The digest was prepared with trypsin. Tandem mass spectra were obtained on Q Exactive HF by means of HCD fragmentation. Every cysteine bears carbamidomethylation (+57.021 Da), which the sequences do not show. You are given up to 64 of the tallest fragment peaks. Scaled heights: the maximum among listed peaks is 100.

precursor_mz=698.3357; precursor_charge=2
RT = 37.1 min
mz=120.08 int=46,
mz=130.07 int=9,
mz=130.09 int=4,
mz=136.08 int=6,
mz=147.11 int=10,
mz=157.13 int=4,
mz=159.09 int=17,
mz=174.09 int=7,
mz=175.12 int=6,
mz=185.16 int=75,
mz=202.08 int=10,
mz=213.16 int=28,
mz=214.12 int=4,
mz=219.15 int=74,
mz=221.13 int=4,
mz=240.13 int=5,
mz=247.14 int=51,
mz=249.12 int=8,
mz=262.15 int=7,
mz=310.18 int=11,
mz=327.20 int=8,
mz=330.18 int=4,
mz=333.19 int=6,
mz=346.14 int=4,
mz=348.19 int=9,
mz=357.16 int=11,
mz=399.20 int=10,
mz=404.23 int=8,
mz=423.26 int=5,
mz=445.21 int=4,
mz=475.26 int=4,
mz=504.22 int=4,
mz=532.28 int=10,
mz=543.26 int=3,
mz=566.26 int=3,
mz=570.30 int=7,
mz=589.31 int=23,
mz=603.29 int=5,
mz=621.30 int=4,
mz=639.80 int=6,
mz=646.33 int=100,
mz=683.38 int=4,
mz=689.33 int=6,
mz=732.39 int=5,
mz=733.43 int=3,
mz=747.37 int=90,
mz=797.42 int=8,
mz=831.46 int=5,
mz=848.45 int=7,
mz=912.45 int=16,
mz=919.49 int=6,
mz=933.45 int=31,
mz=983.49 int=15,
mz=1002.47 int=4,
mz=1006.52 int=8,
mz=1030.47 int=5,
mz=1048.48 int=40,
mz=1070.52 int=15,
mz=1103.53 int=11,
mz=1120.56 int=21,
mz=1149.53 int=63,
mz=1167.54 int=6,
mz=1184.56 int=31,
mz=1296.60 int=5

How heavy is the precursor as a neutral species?
The expression (m/z − 1.00728) × 2 evaluates to 1394.657 Da.

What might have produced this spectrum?
VFTS(+27.99)WTGGGAAASR
Match probability: 90%

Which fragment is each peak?
- 175.12: y1
- 262.15: y2
- 333.19: y3
- 404.23: y4
- 475.26: y5
- 532.28: y6
- 589.31: y7
- 646.33: y8
- 747.37: y9
- 933.45: y10
- 1048.48: y11
- 1149.53: y12
- 1296.60: y13
- 247.14: b2
- 348.19: b3
- 1030.47: y11-H2O
- 566.26: y12-H2O²⁺
- 639.80: y13-H2O²⁺
- 330.18: b3-H2O
- 445.21: b4-H2O
- 219.15: a2
- 689.33: precursor-H2O²⁺
- 214.12: internal-AAA
- 221.13: internal-FT-CO
- 249.12: internal-FT
- 120.08: immonium F
- 159.09: immonium W

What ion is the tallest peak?
Peak m/z 646.33 -> y8: the last 8 residues (GGGAAASR), charge 1+.